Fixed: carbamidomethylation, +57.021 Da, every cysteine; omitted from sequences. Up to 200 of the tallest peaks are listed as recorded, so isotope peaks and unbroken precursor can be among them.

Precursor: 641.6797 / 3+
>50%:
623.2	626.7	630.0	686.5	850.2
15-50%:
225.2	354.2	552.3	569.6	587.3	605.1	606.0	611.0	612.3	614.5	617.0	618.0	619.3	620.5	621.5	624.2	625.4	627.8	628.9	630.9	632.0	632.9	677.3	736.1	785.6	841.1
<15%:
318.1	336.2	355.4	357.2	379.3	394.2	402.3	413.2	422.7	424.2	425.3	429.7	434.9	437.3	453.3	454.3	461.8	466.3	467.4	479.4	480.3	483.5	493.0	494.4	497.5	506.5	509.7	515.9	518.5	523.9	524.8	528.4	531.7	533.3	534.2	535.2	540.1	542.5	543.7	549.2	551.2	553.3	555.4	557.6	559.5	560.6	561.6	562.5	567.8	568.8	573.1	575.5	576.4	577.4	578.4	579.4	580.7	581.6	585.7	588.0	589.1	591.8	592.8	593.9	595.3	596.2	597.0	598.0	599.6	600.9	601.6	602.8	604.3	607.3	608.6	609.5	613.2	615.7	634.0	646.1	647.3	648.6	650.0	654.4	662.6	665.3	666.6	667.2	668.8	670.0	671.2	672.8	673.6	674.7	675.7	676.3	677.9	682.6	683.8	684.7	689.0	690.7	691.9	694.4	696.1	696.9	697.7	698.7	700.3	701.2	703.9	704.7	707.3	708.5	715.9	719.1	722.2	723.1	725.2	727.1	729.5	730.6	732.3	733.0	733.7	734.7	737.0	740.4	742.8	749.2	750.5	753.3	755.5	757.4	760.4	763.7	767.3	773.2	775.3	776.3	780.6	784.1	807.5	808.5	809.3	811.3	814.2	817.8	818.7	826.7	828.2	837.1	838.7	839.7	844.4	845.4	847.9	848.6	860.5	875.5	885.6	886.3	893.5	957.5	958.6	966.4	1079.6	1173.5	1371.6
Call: SHEVVPTPLIHQISGM[+15.9949]R[+6.0201]
ID confidence: toss-up, 40%
Runners-up: SHEVVPTPLIH[+15.9949]QISGMR[+6.0201] - long shot, 35%; SHEVVPTP[+15.9949]LIHQISGMR[+6.0201] - long shot, 20%
From protein: Serine/threonine-protein kinase RIO2 (RIO2, P40160) | Taxon: Saccharomyces cerevisiae | Measured neutral mass: 1922.017 Da
Ions assigned (first sequence): 225.2 b2; 354.2 b3; 355.4 b3 M+1; 453.3 b4; 552.3 b5; 553.3 b5 M+1; 587.3 y10 2+; 597.0 b11-H2O 2+; 670.0 b12 2+; 686.5 y12 2+; 736.1 y13 2+; 785.6 y14 2+; 841.1 y15-H2O 2+; 850.2 y15 2+

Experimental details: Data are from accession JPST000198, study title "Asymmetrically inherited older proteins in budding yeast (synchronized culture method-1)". Organism of origin: Saccharomyces cerevisiae. The study looks for older proteins that are asymmetrically kept by budding yeast mother cells during division. Cells were synchronized in G1 with alpha-factor mating pheromone, then grown through one cycle while newly made proteins were labelled with a stable isotope amino acid. Mother and daughter cells were then separated and analysed in three datasets, each split into fractions. Sample conditions: material: daughter cells; treatment: alpha-factor synchronization; time: one cell cycle after G1 release; fraction: fraction 15. Digestion of the proteins employed trypsin. MS instrument: LTQ Orbitrap. Expect fragment mass errors of up to 0.5 m/z.